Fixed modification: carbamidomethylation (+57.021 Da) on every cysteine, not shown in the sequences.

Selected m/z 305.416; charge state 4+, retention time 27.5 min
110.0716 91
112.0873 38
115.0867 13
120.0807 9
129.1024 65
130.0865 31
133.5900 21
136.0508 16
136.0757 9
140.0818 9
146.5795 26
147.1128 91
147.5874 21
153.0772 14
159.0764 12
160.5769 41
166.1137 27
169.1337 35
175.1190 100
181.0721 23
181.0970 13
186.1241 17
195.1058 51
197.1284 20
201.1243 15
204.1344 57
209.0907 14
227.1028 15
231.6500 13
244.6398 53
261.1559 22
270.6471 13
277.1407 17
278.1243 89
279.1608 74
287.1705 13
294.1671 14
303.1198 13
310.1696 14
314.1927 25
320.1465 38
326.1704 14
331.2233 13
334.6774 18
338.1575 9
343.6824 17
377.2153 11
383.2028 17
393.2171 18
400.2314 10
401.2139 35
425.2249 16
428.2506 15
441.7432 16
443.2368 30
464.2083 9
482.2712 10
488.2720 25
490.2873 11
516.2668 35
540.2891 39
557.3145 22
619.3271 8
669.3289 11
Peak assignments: H immonium = 110.0716 | R-NH3 immonium = 112.0873 | a1+ = 153.0772 | b2-NH3++ = 160.5769 | y2++ = 166.1137 | y1+ = 175.1190 | b1+ = 181.0721 | y4-NH3++ = 270.6471 | y4++ = 279.1608 | y2-NH3+ = 314.1927 | b2-NH3+ = 320.1465 | int(PVE) = 326.1704 | y2+ = 331.2233 | y5-H2O++ = 334.6774 | y5++ = 343.6824 | int(PER) = 383.2028 | y6++ = 393.2171 | y7++ = 441.7432 | y3-NH3+ = 443.2368 | int(RPVE) = 482.2712 | b4-NH3+ = 516.2668 | y4-NH3+ = 540.2891 | y4+ = 557.3145 | y5-NH3+ = 669.3289
Call: [Carbamyl]-HRPVEPERR
Confidence in the match: 99%
Next best: none
Modified residues: carbamylation on the N-terminus; Calculated monoisotopic mass: 1217.6378 Da; Protein match: Large ribosomal subunit protein bL19m (MRPL19, P49406); Residues: 66-74; Protein's organism: Homo sapiens; Residues the ladder does not order: P6-E7

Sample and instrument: Sample organism: Homo sapiens. The enzyme used for digestion was trypsin. Peptide fragmentation: HCD.